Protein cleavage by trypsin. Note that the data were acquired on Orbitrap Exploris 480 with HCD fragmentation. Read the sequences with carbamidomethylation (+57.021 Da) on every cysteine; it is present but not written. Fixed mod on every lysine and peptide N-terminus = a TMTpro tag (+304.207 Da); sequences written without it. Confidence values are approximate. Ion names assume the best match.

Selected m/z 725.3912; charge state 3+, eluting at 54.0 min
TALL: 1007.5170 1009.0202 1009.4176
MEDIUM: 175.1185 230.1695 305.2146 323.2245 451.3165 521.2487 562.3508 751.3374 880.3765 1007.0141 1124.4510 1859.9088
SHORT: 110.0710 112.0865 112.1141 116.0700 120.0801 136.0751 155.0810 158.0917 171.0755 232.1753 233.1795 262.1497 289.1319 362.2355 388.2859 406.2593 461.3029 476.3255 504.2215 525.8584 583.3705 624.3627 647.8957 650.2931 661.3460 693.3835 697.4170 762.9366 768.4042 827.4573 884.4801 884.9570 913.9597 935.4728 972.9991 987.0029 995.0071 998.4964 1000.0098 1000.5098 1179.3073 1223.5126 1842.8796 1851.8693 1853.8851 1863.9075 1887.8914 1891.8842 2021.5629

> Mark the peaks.
175.1185 -> y1 | 521.2487 -> y4 | 650.2931 -> y5 | 751.3374 -> y6 | 880.3765 -> y7 | 1009.4176 -> y8 | 1124.4510 -> y9 | 1223.5126 -> y10 | 884.9570 -> y12 2+ | 406.2593 -> b1 | 476.3255 -> b3 2+ | 525.8584 -> b4 2+ | 583.3705 -> b5 2+ | 647.8957 -> b6 2+ | 762.9366 -> b8 2+ | 827.4573 -> b9 2+ | 884.4801 -> b10 2+ | 1000.5098 -> b12 2+ | 158.0917 -> y1-NH3 | 289.1319 -> y2-NH3 | 504.2215 -> y4-NH3 | 112.0865 -> immonium R-NH3 | 305.2146 -> tag ion

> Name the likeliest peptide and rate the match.
TLKVDEETENTMR
Chance of being right: 0.99

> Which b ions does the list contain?
b1, b3, b4, b5, b6, b8, b9, b10 and b12.

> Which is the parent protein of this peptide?
Collagen alpha-1(XII) chain (COL12A1, Q99715), residues 1001 to 1013.

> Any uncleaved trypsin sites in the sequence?
It contains 1, located after K3.

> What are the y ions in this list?
y1, y4, y5, y6, y7, y8, y9, y10 and y12.